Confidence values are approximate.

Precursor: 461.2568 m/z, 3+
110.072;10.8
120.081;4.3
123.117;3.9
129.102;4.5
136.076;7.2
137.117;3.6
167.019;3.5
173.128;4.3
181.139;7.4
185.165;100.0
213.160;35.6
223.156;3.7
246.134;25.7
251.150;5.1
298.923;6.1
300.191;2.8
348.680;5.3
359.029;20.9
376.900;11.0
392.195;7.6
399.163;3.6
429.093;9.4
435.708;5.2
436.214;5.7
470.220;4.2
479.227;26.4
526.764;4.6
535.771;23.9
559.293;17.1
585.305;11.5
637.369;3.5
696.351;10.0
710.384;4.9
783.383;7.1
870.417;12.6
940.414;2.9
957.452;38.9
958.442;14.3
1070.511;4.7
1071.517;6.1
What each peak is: y1 +R[Label:13C(6)] at 181.139, y4 +SYQ at 559.293, y5 +H at 696.351, y5^2 at 348.680, y6 +S at 783.383, y6^2 at 392.195, y7 +S at 870.417, y7^2 at 435.708, y8 +S at 957.452, y8^2 at 479.227, y9^2 +L at 535.771, y10^2 +V at 585.305, b2 +VI at 213.160, y8-NH3 at 940.414, y8-H2O^2 at 470.220, y9-H2O^2 at 526.764, a2 at 185.165, int VLS at 300.191, int SSSH at 399.163, immonium H at 110.072, immonium Y at 136.076, y7^2 13C at 436.214
Top candidate: VIVLSSSHSYQR[Label:13C(6)]
Match probability: 99%
Lower-ranked matches: none
Modifications: a heavy SILAC label on R12 | Calculated monoisotopic mass: 1380.7457 Da | Bonds covered: 8 of 11 | Species: Homo sapiens | Observed mass: 1380.749 Da

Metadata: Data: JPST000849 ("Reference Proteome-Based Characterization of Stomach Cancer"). Sample organism: Homo sapiens. Experimental condition: strain: SNU-1; material: cells; health: stomach cancer; fraction: fraction 7. Protein cleavage by trypsin. Acquired on Q Exactive with HCD.